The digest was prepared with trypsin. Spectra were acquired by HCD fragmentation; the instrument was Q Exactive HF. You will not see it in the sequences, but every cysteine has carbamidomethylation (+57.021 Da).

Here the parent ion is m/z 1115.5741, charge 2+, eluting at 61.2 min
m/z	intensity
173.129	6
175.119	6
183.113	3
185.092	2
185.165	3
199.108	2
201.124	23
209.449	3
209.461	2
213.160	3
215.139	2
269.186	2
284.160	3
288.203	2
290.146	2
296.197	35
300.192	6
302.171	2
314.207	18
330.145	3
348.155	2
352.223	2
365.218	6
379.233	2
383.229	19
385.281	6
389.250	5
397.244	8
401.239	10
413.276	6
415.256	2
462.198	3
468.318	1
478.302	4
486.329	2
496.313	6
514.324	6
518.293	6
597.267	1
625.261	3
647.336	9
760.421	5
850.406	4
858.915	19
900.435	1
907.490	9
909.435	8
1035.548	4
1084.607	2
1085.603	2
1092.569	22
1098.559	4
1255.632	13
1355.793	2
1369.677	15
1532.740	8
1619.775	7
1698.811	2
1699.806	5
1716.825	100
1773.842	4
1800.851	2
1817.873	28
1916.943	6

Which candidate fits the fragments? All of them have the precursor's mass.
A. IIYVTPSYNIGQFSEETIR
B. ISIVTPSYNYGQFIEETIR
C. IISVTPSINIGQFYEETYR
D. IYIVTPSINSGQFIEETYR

The answer is B. Ion types: b and y; matched: 5 for A, 22 for B, 11 for C and 1 for D.

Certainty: 99%
Matched peaks:
175.119	y1
288.203	y2
389.250	y3
518.293	y4
647.336	y5
760.421	y6
907.490	y7
1035.548	y8
1092.569	y9
1255.632	y10
1369.677	y11
1532.740	y12
1619.775	y13
1716.825	y14
858.915	y14++
1817.873	y15
909.435	y15++
1916.943	y16
201.124	b2
314.207	b3
413.276	b4
514.324	b5
1698.811	y14-H2O
1699.806	y14-NH3
850.406	y14-NH3++
1800.851	y15-NH3
900.435	y15-H2O++
183.113	b2-H2O
296.197	b3-H2O
496.313	b5-H2O
173.129	a2
385.281	a4
486.329	a5
185.092	internal PS
185.165	internal IV-CO
199.108	internal TP
213.160	internal IV
215.139	internal TI
300.192	internal SIV
330.145	internal PSY-H2O
348.155	internal PSY
401.239	internal SIVT
462.198	internal PSYN
625.261	internal PSYNY